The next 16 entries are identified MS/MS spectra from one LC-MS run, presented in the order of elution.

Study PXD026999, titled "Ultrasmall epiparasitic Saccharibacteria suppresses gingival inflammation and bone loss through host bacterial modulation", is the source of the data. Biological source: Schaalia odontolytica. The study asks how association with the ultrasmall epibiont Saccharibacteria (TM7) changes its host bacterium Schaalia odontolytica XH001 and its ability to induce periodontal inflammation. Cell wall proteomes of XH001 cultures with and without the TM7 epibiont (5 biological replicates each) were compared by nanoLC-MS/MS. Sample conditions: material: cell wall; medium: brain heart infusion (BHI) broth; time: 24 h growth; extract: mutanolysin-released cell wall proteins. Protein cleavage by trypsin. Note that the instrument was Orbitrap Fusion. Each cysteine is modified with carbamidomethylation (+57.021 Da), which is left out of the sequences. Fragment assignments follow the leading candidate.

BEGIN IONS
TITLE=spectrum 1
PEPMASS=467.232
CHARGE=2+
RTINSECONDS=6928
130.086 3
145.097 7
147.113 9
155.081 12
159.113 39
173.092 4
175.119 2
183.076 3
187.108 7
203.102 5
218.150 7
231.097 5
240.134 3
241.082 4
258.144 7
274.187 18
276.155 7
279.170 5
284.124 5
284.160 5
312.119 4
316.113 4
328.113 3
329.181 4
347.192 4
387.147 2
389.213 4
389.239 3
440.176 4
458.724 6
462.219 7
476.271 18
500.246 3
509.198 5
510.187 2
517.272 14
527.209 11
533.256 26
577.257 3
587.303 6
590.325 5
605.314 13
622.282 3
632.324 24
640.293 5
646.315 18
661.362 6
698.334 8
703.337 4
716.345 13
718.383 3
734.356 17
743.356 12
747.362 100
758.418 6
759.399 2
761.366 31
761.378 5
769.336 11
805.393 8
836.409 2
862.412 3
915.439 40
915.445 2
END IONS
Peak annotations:
m/z 147.113: y1+ +K
m/z 218.150: y2+ +A
m/z 347.192: y3+ +E
m/z 462.219: y4+ +D
m/z 533.256: y5+ +A
m/z 632.324: y6+ +V
m/z 761.366: y7+ +E
m/z 862.412: y8+ +T
m/z 173.092: b2+ +AT
m/z 130.086: y1-NH3+
m/z 329.181: y3-H2O+
m/z 743.356: y7-H2O+
m/z 155.081: b2-H2O+
m/z 284.124: b3-H2O+
m/z 769.336: b8-H2O+
m/z 145.097: a2+
m/z 316.113: int ADE
Best candidate: ATEVADEAK (prob. 0.99)
Protein match: Late embryogenesis abundant protein (APY09_02980, A0A0V8RZ52); Order not shown by the fragments: none
Probably co-isolated: QAEESIEK, 2+, precursor 467.23. Ions: y2+ 276.155, y3+ 389.239, y4+ 476.271, y5+ 605.314, y6+ 734.356, y7+ 805.393

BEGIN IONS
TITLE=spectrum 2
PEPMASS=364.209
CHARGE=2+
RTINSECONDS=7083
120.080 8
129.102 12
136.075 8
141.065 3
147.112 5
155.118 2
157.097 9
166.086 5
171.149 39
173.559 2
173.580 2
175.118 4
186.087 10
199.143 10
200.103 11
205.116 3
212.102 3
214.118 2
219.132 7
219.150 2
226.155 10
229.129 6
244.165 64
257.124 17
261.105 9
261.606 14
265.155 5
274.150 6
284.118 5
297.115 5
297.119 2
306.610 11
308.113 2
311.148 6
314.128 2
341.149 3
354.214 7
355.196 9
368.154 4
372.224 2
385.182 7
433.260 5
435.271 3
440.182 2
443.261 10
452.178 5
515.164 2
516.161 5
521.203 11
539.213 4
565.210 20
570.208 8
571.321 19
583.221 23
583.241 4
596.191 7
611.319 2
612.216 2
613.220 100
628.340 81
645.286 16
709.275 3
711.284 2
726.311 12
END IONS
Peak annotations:
m/z 147.112: y1+ +K
m/z 244.165: y2+ +P
m/z 372.224: y3+ +Q
m/z 443.261: y4+ +A
m/z 571.321: y6+ +GA
m/z 628.340: y7+ +G
m/z 157.097: b2+ +VG
m/z 214.118: b3+ +G
m/z 226.155: y2-H2O+
m/z 354.214: y3-H2O+
m/z 355.196: y3-NH3+
m/z 611.319: y7-NH3+
m/z 129.102: a2+
m/z 186.087: int GGA
m/z 200.103: int GAA
m/z 257.124: int GGAA
Best candidate: VGGAAQPK (prob. 0.99)
Protein match: ATP synthase subunit alpha (atpA, A0A2I1I0R3); Order not shown by the fragments: none

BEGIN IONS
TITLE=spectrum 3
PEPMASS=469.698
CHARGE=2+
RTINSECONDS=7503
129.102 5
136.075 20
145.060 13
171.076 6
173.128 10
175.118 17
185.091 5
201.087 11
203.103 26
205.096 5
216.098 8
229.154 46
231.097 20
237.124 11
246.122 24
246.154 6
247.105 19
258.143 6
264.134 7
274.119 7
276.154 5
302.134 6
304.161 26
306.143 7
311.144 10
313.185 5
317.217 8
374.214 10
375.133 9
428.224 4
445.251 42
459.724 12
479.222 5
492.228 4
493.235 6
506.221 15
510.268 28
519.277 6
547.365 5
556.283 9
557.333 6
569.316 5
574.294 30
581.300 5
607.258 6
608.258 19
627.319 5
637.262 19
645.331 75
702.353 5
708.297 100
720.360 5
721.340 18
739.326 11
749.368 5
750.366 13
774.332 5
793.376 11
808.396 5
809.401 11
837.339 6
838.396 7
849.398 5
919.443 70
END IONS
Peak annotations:
m/z 175.118: y1+ +R
m/z 304.161: y2+ +E
m/z 506.221: y4+ +SD
m/z 637.262: y5+ +M
m/z 708.297: y6+ +A
m/z 837.339: y7+ +E
m/z 231.097: b2+ +TE
m/z 302.134: b3+ +A
m/z 203.103: a2+
Best candidate: TEAMSDER (prob. 0.95)
Protein match: tRNA threonylcarbamoyladenosine biosynthesis protein TsaE (tsaE, A0A0V8RXY1); Order not shown by the fragments: S5-D6

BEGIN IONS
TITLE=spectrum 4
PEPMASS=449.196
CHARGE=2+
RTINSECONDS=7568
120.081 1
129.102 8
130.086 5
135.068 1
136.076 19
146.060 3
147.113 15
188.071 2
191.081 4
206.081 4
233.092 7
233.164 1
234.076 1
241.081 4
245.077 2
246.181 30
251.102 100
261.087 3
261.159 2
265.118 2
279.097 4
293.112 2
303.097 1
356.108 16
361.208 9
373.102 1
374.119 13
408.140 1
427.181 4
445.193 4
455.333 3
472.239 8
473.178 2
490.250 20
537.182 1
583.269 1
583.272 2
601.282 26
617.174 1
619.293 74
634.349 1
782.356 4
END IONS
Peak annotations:
m/z 147.113: y1+ +K
m/z 246.181: y2+ +V
m/z 361.208: y3+ +D
m/z 490.250: y4+ +E
m/z 619.293: y5+ +E
m/z 782.356: y6+ +Y
m/z 279.097: b2+ +DY
m/z 408.140: b3+ +E
m/z 537.182: b4+ +E
m/z 129.102: y1-H2O+
m/z 130.086: y1-NH3+
m/z 472.239: y4-H2O+
m/z 601.282: y5-H2O+
m/z 261.087: b2-H2O+
m/z 251.102: a2+
m/z 245.077: int ED
m/z 265.118: int YE-CO
m/z 293.112: int YE
m/z 356.108: int EED-H2O
m/z 374.119: int EED
m/z 136.076: Y immonium
Best candidate: DYEEDVK (prob. 0.99)
Order not shown by the fragments: none

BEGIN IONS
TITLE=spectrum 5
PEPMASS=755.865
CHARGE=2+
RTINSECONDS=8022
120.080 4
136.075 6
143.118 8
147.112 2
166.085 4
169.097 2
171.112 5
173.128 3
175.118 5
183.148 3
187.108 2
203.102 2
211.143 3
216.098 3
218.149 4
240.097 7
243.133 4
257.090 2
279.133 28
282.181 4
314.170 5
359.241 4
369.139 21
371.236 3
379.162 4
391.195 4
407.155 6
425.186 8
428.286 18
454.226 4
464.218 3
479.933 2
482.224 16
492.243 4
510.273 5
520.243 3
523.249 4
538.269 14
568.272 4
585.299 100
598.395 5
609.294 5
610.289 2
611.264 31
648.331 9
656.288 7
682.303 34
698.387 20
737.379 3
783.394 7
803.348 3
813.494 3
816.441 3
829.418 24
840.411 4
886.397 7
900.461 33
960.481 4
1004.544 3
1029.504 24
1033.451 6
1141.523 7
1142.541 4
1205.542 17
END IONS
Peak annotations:
m/z 175.118: y1+ +R
m/z 391.195: y3+ +SE
m/z 585.299: y5+ +PP
m/z 698.387: y6+ +L
m/z 829.418: y7+ +M
m/z 900.461: y8+ +A
m/z 1029.504: y9+ +E
m/z 240.097: b2+ +(pyro)-QQ
m/z 369.139: b3+ +E
m/z 482.224: b4+ +L
m/z 611.264: b5+ +E
m/z 682.303: b6+ +A
m/z 568.272: y5-NH3+
m/z 464.218: b4-H2O+
m/z 454.226: a4+
m/z 183.148: int LP-CO
m/z 211.143: int LP
m/z 243.133: int EL
m/z 314.170: int LEA
Best candidate: (pyro)-QQELEAMLPPSER (prob. 0.99)
Protein match: Signal recognition particle protein (ffh, A0A857AB05); Order not shown by the fragments: Q1-Q2, S11-E12

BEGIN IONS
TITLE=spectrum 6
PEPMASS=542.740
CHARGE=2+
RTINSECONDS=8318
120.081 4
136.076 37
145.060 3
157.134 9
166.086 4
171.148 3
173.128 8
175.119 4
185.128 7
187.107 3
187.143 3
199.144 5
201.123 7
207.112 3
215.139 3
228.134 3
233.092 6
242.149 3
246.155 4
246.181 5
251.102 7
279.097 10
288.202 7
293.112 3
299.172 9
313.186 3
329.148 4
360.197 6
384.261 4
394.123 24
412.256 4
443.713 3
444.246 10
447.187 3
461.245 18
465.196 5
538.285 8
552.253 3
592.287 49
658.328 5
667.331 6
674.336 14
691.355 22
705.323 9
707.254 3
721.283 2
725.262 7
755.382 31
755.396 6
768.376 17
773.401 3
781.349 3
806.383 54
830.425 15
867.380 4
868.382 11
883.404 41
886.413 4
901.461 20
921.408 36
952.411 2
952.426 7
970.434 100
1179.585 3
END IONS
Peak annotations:
m/z 175.119: y1+ +R
m/z 360.197: y3+ +GQ
m/z 461.245: y4+ +T
m/z 592.287: y5+ +M
m/z 691.355: y6+ +V
m/z 806.383: y7+ +D
m/z 921.408: y8+ +D
m/z 279.097: b2+ +YD
m/z 394.123: b3+ +D
m/z 674.336: y6-NH3+
m/z 251.102: a2+
m/z 447.187: int DVMT
m/z 136.076: Y immonium
Best candidate: YDDVMTGQR (prob. 0.99)
Protein match: Protein translocase subunit SecA (secA, A0A2X0UG52); Order not shown by the fragments: G7-Q8

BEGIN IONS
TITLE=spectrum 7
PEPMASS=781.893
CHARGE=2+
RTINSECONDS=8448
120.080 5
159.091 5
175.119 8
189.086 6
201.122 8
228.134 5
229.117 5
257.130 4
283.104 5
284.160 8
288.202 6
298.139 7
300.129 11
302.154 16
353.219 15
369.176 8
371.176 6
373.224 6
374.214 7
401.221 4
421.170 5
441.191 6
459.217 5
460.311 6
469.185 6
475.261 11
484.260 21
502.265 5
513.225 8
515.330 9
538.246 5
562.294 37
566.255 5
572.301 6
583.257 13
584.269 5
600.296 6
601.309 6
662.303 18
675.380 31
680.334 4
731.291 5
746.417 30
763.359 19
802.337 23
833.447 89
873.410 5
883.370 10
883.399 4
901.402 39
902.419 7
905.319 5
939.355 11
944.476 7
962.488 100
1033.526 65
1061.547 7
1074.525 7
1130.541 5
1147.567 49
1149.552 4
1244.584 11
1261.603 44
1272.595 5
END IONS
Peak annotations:
m/z 175.119: y1+ +R
m/z 374.214: y3+ +AQ
m/z 475.261: y4+ +T
m/z 562.294: y5+ +S
m/z 675.380: y6+ +L
m/z 746.417: y7+ +A
m/z 833.447: y8+ +S
m/z 962.488: y9+ +E
m/z 1033.526: y10+ +A
m/z 1147.567: y11+ +N
m/z 1261.603: y12+ +N
m/z 189.086: b2+ +ST
m/z 944.476: y9-H2O+
m/z 1130.541: y11-NH3+
m/z 1244.584: y12-NH3+
m/z 284.160: b3-H2O+
m/z 513.225: b5-NH3+
m/z 584.269: b6-NH3+
m/z 201.122: int LS
m/z 228.134: int LN
m/z 300.129: int NNA
Best candidate: STLNNAESALSTAQR (prob. 0.99)
Protein match: TPM domain-containing protein (APY09_01230, A0A0V8RY64); Order not shown by the fragments: S1-T2, A13-Q14

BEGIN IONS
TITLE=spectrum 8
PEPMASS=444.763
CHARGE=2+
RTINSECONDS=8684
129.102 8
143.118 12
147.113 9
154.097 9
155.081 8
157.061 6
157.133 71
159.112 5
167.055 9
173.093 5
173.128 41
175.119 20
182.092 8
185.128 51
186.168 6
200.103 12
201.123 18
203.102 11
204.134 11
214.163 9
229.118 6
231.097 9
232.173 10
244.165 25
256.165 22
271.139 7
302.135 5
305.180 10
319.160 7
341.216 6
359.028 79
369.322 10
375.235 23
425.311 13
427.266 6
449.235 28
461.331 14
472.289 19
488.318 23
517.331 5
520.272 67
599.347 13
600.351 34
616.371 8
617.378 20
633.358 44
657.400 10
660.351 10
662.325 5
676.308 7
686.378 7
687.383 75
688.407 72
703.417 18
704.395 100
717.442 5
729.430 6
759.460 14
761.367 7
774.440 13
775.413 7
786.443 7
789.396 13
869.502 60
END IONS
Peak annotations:
m/z 147.113: y1+ +K
m/z 204.134: y2+ +G
m/z 305.180: y3+ +T
m/z 449.235: y5+ +GS
m/z 520.272: y6+ +A
m/z 633.358: y7+ +L
m/z 704.395: y8+ +A
m/z 185.128: b2+ +AL
m/z 256.165: b3+ +A
m/z 129.102: y1-H2O+
m/z 686.378: y8-H2O+
m/z 157.133: a2+
Best candidate: ALALAGSTGK (prob. 0.95)
Order not shown by the fragments: A1-L2, G6-S7

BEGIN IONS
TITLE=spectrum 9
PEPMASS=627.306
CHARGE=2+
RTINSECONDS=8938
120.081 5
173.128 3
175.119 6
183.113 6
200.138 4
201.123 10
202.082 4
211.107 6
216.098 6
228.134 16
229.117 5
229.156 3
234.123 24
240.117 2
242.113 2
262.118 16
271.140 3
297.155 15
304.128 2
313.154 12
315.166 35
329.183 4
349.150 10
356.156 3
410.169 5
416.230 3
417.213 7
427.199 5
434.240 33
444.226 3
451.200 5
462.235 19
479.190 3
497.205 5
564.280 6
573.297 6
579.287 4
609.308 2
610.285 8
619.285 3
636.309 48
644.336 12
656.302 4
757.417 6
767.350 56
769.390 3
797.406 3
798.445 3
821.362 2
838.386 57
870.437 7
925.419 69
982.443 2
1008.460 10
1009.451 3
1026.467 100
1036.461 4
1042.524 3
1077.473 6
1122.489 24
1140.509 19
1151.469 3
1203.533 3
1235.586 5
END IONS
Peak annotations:
m/z 175.119: y1+ +R
m/z 579.287: y4+ +QFE
m/z 636.309: y5+ +G
m/z 767.350: y6+ +M
m/z 838.386: y7+ +A
m/z 925.419: y8+ +S
m/z 1026.467: y9+ +T
m/z 1140.509: y10+ +N
m/z 228.134: b2+ +IN
m/z 329.183: b3+ +T
m/z 619.285: y5-NH3+
m/z 821.362: y7-NH3+
m/z 1008.460: y9-H2O+
m/z 1122.489: y10-H2O+
m/z 211.107: b2-NH3+
m/z 200.138: a2+
m/z 216.098: int NT
m/z 120.081: F immonium
Best candidate: INTSAMGQFER (prob. 0.90)
Order not shown by the fragments: Q8-E10

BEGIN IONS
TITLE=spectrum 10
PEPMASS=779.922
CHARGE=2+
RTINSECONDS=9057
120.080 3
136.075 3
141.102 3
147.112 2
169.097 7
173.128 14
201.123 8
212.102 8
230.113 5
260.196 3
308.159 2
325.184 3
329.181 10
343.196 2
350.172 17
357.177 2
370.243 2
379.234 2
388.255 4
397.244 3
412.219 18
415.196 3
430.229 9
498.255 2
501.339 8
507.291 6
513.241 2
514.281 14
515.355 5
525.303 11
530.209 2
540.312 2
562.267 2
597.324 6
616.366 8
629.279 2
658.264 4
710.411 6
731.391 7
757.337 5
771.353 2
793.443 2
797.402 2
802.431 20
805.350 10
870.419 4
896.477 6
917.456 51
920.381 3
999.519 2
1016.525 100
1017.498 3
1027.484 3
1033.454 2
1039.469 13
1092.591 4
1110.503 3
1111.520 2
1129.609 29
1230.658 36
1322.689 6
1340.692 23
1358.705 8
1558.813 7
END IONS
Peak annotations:
m/z 147.112: y1+ +K
m/z 260.196: y2+ +I
m/z 388.255: y3+ +Q
m/z 501.339: y4+ +L
m/z 616.366: y5+ +D
m/z 731.391: y6+ +D
m/z 802.431: y7+ +A
m/z 917.456: y8+ +D
m/z 1016.525: y9+ +V
m/z 1129.609: y10+ +I
m/z 1230.658: y11+ +T
m/z 1358.705: y12+ +Q
m/z 201.123: b2+ +TV
m/z 329.181: b3+ +Q
m/z 430.229: b4+ +T
m/z 370.243: y3-H2O+
m/z 1340.692: y12-H2O+
m/z 412.219: b4-H2O+
m/z 525.303: b5-H2O+
m/z 173.128: a2+
m/z 212.102: int QT-H2O
m/z 230.113: int QT
m/z 343.196: int QTI
m/z 357.177: int DLQ
Best candidate: TVQTIVDADDLQIK (prob. 0.99)
Protein match: Triosephosphate isomerase (tpiA, A0A2I1I2R8); Order not shown by the fragments: T1-V2

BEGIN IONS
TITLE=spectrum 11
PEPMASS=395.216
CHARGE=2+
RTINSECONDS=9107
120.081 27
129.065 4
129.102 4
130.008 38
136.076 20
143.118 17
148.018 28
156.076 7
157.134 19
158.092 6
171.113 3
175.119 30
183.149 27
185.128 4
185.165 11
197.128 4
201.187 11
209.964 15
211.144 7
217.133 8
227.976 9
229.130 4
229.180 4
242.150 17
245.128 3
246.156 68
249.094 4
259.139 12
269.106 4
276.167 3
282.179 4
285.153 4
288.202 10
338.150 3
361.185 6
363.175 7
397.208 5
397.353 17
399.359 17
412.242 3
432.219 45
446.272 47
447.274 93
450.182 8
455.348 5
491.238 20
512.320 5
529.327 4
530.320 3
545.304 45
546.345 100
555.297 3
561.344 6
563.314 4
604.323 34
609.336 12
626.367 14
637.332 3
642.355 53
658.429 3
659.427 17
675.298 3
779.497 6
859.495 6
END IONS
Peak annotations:
m/z 175.119: y1+ +R
m/z 246.156: y2+ +A
m/z 361.185: y3+ +D
m/z 432.219: y4+ +A
m/z 545.304: y5+ +I
m/z 642.355: y6+ +P
m/z 245.128: b2+ +FP
m/z 158.092: y1-NH3+
m/z 229.130: y2-NH3+
m/z 217.133: a2+
m/z 282.179: int PIA
m/z 397.208: int PIAD
m/z 120.081: F immonium
Best candidate: FPIADAR (prob. 0.99)
Order not shown by the fragments: none

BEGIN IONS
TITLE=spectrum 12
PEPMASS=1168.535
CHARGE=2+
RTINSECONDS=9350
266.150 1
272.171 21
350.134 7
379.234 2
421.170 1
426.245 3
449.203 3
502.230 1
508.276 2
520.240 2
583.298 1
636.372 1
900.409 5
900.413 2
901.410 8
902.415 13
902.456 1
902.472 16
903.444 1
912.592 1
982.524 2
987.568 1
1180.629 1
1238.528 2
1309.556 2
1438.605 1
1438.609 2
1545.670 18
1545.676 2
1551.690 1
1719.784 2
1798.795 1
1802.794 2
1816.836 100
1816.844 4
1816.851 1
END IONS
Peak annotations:
m/z 272.171: y2+ +PR
m/z 1238.528: y11+
m/z 1309.556: y12+ +A
m/z 1438.609: y13+ +E
m/z 1551.690: y14+ +I
m/z 1719.784: y16+ +PA
m/z 1816.836: y17+ +P
m/z 350.134: b3+ +SFD
m/z 449.203: b4+ +V
m/z 520.240: b5+ +A
m/z 900.409: y17-NH3++
m/z 502.230: b5-H2O+
m/z 266.150: int APP
m/z 379.234: int PPAI
m/z 421.170: int GSEF
m/z 508.276: int PPAIE
Best candidate: SFDVAPPAIEAGSEFSQDTDPR (prob. 0.90)
Protein match: 2,3-bisphosphoglycerate-dependent phosphoglycerate mutase (gpmA, A0A0V8RZJ7); Order not shown by the fragments: S1-D3, P7-A8, G12-D20, P21-R22

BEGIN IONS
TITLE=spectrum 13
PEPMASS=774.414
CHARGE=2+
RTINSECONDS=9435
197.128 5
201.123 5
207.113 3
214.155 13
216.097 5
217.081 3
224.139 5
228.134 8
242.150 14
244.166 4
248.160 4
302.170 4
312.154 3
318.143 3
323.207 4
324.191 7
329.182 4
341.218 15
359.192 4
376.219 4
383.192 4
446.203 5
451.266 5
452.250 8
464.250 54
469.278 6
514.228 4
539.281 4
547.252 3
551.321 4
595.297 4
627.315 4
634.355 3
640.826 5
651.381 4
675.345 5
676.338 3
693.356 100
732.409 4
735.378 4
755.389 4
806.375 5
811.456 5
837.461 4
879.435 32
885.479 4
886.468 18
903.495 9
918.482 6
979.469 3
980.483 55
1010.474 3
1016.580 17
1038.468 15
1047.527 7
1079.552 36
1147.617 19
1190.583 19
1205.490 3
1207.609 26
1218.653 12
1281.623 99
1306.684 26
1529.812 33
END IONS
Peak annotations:
m/z 248.160: y2+ +TK
m/z 376.219: y3+ +Q
m/z 539.281: y4+ +Y
m/z 693.356: y6+ +PG
m/z 879.435: y7+ +W
m/z 980.483: y8+ +T
m/z 1079.552: y9+ +V
m/z 1207.609: y10+ +Q
m/z 1306.684: y11+ +V
m/z 242.150: b2+ +QL
m/z 341.218: b3+ +V
m/z 469.278: b4+ +Q
m/z 359.192: y3-NH3+
m/z 675.345: y6-H2O+
m/z 1190.583: y10-NH3+
m/z 595.297: y10-H2O++
m/z 224.139: b2-H2O+
m/z 323.207: b3-H2O+
m/z 324.191: b3-NH3+
m/z 451.266: b4-H2O+
m/z 452.250: b4-NH3+
m/z 551.321: b5-NH3+
m/z 651.381: b6-H2O+
m/z 837.461: b7-H2O+
m/z 214.155: a2+
m/z 201.123: int VT
m/z 228.134: int VQ
m/z 318.143: int PGY
m/z 329.182: int QVT
m/z 446.203: int PGYQ
m/z 547.252: int PGYQT
Best candidate: QLVQVTWPGYQTK (prob. 0.99)
Order not shown by the fragments: Q1-L2, P8-G9, T12-K13

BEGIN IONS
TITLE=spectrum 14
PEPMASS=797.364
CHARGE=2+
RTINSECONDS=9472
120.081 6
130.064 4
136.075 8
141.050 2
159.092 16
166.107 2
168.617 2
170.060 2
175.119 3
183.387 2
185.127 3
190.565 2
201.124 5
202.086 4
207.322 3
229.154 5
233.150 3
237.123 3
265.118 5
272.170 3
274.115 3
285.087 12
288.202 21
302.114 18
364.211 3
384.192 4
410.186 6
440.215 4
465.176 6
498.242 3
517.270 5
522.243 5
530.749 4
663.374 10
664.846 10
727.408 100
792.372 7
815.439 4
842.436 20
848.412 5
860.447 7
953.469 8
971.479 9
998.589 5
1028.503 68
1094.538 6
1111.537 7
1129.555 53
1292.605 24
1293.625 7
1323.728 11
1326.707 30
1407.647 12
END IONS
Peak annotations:
m/z 175.119: y1+ +R
m/z 288.202: y2+ +L
m/z 517.270: y4+ +ND
m/z 727.408: y6+ +PL
m/z 364.211: y6++
m/z 842.436: y7+ +D
m/z 971.479: y8+ +E
m/z 1028.503: y9+ +G
m/z 1129.555: y10+ +T
m/z 1292.605: y11+ +Y
m/z 1407.647: y12+ +D
m/z 302.114: b2+ +WD
m/z 465.176: b3+ +Y
m/z 953.469: y8-H2O+
m/z 1111.537: y10-H2O+
m/z 274.115: a2+
m/z 237.123: int YT-CO
m/z 265.118: int YT
m/z 440.215: int DPLN
m/z 136.075: Y immonium
m/z 159.092: W immonium
Best candidate: WDYTGEDPLNDLR (prob. 0.99)
Order not shown by the fragments: P8-L9, N10-D11

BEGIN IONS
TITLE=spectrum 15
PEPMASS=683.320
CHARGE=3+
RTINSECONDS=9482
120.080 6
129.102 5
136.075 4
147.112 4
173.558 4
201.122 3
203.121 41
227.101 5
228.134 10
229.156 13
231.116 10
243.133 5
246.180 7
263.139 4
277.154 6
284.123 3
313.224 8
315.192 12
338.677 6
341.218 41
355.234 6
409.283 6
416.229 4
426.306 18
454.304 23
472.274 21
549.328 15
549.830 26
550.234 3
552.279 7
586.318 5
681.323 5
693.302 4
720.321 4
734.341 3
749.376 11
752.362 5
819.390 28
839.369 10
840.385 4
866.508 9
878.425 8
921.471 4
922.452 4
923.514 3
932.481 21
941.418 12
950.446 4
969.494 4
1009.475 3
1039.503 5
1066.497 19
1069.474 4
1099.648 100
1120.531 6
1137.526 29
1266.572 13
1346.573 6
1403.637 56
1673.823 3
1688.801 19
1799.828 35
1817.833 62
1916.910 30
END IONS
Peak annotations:
m/z 147.112: y1+ +K
m/z 246.180: y2+ +V
m/z 472.274: y4+ +PE
m/z 586.318: y5+ +N
m/z 749.376: y6+ +Y
m/z 878.425: y7+ +E
m/z 1009.475: y8+ +M
m/z 1066.497: y9+ +G
m/z 1137.526: y10+ +A
m/z 1266.572: y11+ +E
m/z 1403.637: y12+ +H
m/z 1688.801: y15+ +TAI
m/z 1817.833: y16+ +E
m/z 1916.910: y17+ +V
m/z 231.116: b2+ +MV
m/z 1039.503: b10+
m/z 129.102: y1-H2O+
m/z 229.156: y2-NH3+
m/z 693.302: y12-H2O++
m/z 1799.828: y16-H2O+
m/z 950.446: y17-NH3++
m/z 203.121: a2+
m/z 227.101: int PE
m/z 136.075: Y immonium
Best candidate: MVETAIHEAGMEYNPEVK (prob. 0.99)
Order not shown by the fragments: T4-I6, P15-E16

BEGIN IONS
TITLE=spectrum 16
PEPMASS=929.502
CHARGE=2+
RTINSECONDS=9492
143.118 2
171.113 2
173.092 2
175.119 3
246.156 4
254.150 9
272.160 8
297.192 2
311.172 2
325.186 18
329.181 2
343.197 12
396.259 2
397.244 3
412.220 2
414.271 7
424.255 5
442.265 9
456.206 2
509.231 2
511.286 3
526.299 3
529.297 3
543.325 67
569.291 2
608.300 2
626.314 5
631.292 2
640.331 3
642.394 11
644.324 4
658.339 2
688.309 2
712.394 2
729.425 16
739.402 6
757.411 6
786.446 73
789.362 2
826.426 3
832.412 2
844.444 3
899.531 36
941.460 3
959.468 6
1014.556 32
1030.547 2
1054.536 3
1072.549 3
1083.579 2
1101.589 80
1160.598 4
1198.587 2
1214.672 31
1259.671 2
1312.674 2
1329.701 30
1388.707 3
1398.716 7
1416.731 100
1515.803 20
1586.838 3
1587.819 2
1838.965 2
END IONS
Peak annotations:
m/z 175.119: y1+ +R
m/z 246.156: y2+ +A
m/z 543.325: y5+ +PSI
m/z 642.394: y6+ +V
m/z 729.425: y7+ +S
m/z 786.446: y8+ +G
m/z 899.531: y9+ +I
m/z 1014.556: y10+ +D
m/z 1101.589: y11+ +S
m/z 1214.672: y12+ +L
m/z 1329.701: y13+ +D
m/z 1416.731: y14+ +S
m/z 1515.803: y15+ +V
m/z 1586.838: y16+ +A
m/z 171.113: b2+ +GL
m/z 272.160: b3+ +T
m/z 343.197: b4+ +A
m/z 442.265: b5+ +V
m/z 529.297: b6+ +S
m/z 644.324: b7+ +D
m/z 757.411: b8+ +L
m/z 844.444: b9+ +S
m/z 959.468: b10+ +D
m/z 1072.549: b11+ +I
m/z 526.299: y5-NH3+
m/z 712.394: y7-NH3+
m/z 1083.579: y11-H2O+
m/z 1312.674: y13-NH3+
m/z 1398.716: y14-H2O+
m/z 254.150: b3-H2O+
m/z 325.186: b4-H2O+
m/z 424.255: b5-H2O+
m/z 511.286: b6-H2O+
m/z 626.314: b7-H2O+
m/z 739.402: b8-H2O+
m/z 826.426: b9-H2O+
m/z 941.460: b10-H2O+
m/z 1054.536: b11-H2O+
m/z 1198.587: b13-H2O+
m/z 143.118: a2+
m/z 414.271: a5+
m/z 173.092: int TA
m/z 397.244: int VPSI
Best candidate: GLTAVSDLSDIGSVPSIAR (prob. 0.99)
Order not shown by the fragments: G1-L2, P15-I17